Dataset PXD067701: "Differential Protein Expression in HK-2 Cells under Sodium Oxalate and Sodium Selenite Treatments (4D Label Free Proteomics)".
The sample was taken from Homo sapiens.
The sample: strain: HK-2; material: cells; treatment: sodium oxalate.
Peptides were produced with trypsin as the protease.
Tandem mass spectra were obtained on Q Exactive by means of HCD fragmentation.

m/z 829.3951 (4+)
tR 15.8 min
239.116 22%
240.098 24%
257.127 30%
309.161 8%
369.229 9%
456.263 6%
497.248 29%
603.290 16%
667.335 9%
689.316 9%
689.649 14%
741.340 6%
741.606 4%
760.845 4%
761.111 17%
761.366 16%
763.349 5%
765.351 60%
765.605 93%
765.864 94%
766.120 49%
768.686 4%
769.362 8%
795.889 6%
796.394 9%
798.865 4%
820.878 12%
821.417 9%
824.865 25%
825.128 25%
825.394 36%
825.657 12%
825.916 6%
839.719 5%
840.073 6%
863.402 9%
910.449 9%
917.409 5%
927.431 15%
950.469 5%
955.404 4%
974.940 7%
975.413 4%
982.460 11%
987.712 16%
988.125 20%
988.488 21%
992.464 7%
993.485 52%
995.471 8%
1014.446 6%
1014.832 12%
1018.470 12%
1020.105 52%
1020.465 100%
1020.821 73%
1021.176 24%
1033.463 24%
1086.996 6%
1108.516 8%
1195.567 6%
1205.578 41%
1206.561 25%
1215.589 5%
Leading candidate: QQPPNSFSQQHSETQGAEKPDPESSHSPPR
Match confidence: 0.99
Monoisotopic mass: 3313.4984 Da; Error: +15.9 ppm; Explained intensity: 28%; Backbone bonds with an ion: 12 of 29; Protein's organism: Homo sapiens; Precursor neutral mass: 3313.551 Da
Assigned peaks: 239.116 b2-H2O | 240.098 b2-NH3 | 257.127 b2 | 309.161 internal PPN | 369.229 y3 | 456.263 y4 | 497.248 y9^2 | 603.290 y11^2 | 667.335 y12^2 | 795.889 y15^2 | 796.394 y15^2 M+1 | 798.865 b14^2 | 825.128 parent-NH3^4 | 910.449 y17^2 | 982.460 b18-H2O^2 | 993.485 y9 | 1018.470 y19^2 | 1086.996 y20^2 | 1108.516 y10 | 1205.578 y11 | 1206.561 y22-NH3^2